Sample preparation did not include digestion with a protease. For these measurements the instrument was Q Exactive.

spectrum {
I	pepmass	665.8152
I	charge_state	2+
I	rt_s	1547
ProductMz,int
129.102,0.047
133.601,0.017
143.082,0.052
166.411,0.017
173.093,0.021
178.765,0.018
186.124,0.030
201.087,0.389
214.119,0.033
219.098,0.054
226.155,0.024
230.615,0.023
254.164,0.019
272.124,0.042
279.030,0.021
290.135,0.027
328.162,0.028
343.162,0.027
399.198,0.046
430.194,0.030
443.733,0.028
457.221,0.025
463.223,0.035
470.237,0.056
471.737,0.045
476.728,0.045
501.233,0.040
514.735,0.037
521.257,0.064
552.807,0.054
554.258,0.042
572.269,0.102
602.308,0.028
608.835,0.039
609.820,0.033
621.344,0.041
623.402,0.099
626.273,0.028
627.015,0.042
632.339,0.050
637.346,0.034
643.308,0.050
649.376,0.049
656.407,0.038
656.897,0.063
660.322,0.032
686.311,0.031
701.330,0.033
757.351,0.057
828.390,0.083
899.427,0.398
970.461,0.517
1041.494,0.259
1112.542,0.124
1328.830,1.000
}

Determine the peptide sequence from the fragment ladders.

Since the precursor at m/z 665.8152 has charge 2+, its neutral mass is 1329.616 Da.

The b series is read from the N-terminus and starts from a proton (1.007):
b2 186.124: +185.117 = a gap that fits G + K (order open)
b4 430.194: +244.070 = a gap that fits D + E, or M(+15.99) + P (order open)
b5 501.233: +71.039 = A
b6 572.269: +71.036 = A
b(n) 686.311: +114.042 = a mass that would fit N, or G + G
b(n) 757.351: +71.040 = A
b(n) 828.390: +71.039 = A
b(n) 899.427: +71.037 = A
b(n) 970.461: +71.034 = A
b(n) 1041.494: +71.033 = A
b(n) 1112.542: +71.048 = A
Mass difference, last b ion to MH+ minus H2O: 200.07 = a gap that fits A + E, or C + P (order open)

Together the steps give <gap 185.117><gap 244.070>AA<gap 114.042>AAAAAA<gap 200.07>, with each open stretch written as its mass.

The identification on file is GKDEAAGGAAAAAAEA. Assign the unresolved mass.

The gap of 185.117 is GK, calculated 185.116.
The gap of 244.070 is DE, calculated 244.070.
The gap of 114.042 is GG, calculated 114.043.
The gap of 200.07 is EA, calculated 200.080.
Its calculated mass is 1329.616 Da, and the precursor gives 1329.616.

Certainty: secure, 99%
Matched peaks: 219.10 [y2], 290.14 [y3], 186.12 [b2], 430.19 [b4], 501.23 [b5], 572.27 [b6], 686.31 [b8], 757.35 [b9], 828.39 [b10], 899.43 [b11], 970.46 [b12], 1041.49 [b13], 521.26 [b13 2+], 1112.54 [b14], 201.09 [y2-H2O], 272.12 [y3-H2O], 343.16 [y4-H2O], 554.26 [b6-H2O], 476.73 [b12-H2O 2+], 143.08 [AA internal], 214.12 [AAA internal]